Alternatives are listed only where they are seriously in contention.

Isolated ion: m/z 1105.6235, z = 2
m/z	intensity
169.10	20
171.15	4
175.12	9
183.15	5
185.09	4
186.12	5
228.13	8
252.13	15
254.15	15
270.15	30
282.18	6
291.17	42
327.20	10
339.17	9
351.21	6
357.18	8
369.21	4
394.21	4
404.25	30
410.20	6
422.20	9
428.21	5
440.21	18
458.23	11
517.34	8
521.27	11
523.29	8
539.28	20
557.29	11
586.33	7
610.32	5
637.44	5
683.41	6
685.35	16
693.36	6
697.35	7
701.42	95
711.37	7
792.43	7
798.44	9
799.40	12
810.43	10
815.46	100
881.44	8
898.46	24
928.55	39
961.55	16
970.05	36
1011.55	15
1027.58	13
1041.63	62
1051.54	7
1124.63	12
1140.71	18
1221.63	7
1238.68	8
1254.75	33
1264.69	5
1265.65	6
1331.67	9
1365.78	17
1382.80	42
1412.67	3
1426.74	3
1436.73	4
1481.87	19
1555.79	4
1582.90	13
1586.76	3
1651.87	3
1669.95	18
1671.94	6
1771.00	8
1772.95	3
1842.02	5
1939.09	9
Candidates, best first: {"ASIPATSTVQNVLINPSLIGSK": "very strong"}
Modifications: none | Monoisotopic mass: 2209.2318 Da | Precursor error: +0.3 ppm | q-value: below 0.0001 | Order not shown by the fragments: A1-I3, P16-S17, G20-K22
Fragment assignments: 815.46: y8, 701.42: y7, 1041.63: y10, 291.17: y3, 1382.80: y13, 928.55: y9, 970.05: y19(2+), 1254.75: y12, 404.25: y4, 270.15: int. PAT, 169.10: int. PA, 1481.87: y14, 1669.95: y16, 1140.71: y11, 1365.78: y13-17, 961.55: y19-17(2+), 254.15: b3-18, 252.13: int. PAT-18, 1582.90: y15, 557.29: int. PATSTV, 458.23: int. PATST, 327.20: int. NVL, 810.43: b9-18, 1939.09: y19, 798.44: y8-17, 228.13: int. VQ, 1771.00: y17, 517.34: y5, 357.18: int. PATS, 523.29: b6-18, 711.37: b8-18, 683.41: y7-18, 282.18: int. IPA, 351.21: b4-18, 1842.02: y18, 1264.69: b13-18, 610.32: b7-18, 369.21: b4, 185.09: int. PS

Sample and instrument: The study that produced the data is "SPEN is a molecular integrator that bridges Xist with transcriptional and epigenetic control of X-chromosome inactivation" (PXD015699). Sampled organism(s): Mus musculus. Conditions of this sample: material: nuclear extract; extract: GFP-trap immunoprecipitate. Digest: trypsin. Recorded with HCD fragmentation (instrument: Q Exactive HF-X).